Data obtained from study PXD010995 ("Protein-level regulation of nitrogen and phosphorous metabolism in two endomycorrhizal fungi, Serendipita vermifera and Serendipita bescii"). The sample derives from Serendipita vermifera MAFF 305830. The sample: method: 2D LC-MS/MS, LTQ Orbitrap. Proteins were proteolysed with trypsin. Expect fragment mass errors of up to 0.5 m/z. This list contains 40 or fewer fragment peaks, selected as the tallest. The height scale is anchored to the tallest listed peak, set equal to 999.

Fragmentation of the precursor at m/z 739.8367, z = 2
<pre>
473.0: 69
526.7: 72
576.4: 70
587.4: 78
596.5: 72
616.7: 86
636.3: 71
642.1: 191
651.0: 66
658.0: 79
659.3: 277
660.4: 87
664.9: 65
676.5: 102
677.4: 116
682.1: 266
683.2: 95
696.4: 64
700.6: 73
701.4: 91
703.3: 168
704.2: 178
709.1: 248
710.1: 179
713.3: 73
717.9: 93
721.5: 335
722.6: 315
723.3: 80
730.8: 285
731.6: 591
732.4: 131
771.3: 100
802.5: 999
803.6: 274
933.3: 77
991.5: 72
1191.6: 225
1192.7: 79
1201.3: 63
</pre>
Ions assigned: 576.4 y5+ | 596.5 y11++ | 659.3 b6-H2O+ | 677.4 b6+ | 730.8 prec-H2O++ | 802.5 y7+ | 803.6 y7+ 13C | 933.3 y8+ | 1191.6 y11+ | 1192.7 y11+ 13C
Call: WTSNGMPESTVNR (highly likely, 90%)
Modified residues: none | Chemical formula: C61H95N19O22S | Bonds covered: 4 of 12 | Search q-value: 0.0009 | Protein match: Glyoxal oxidase (M408DRAFT_247392, A0A0C2X3N1) | Location: 408-420 | Observed mass: 1477.659 Da